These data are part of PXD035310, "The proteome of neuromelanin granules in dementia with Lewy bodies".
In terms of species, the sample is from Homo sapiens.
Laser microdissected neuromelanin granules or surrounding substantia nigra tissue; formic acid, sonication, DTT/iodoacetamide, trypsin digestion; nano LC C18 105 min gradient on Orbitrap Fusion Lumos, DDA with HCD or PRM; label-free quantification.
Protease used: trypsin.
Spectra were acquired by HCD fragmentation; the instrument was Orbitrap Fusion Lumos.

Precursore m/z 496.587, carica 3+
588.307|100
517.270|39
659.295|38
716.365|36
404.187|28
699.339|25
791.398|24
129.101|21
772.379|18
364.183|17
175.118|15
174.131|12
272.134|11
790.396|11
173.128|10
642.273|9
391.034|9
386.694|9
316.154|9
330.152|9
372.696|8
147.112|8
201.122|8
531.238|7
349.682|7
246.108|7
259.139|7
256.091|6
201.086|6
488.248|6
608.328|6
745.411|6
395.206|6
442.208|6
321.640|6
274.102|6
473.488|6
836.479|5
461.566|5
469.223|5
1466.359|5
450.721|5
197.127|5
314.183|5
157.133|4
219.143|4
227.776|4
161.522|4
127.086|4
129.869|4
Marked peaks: 175.118 (y1), 246.108 (a2), 256.091 (b2-H2O), 259.139 (y4^2), 272.134 (y2-H2O), 274.102 (b2), 321.640 (b5-NH3^2), 330.152 (b5^2), 349.682 (y6-H2O^2), 386.694 (b6^2), 404.187 (y3), 442.208 (b7-NH3^2), 450.721 (b7^2), 517.270 (y4), 531.238 (b4), 588.307 (y5), 642.273 (b5-NH3), 659.295 (b5), 699.339 (y6-NH3), 716.365 (y6), 772.379 (b6)
Sequence: [+57.0215]-SEKEQLQALNDR
Match probability: 65%
Other possibilities: SE[+57.0215]KEQLQALNDR [5%]
Too few site-determining ions to place the modification firmly.
Observed mass: 1486.739 Da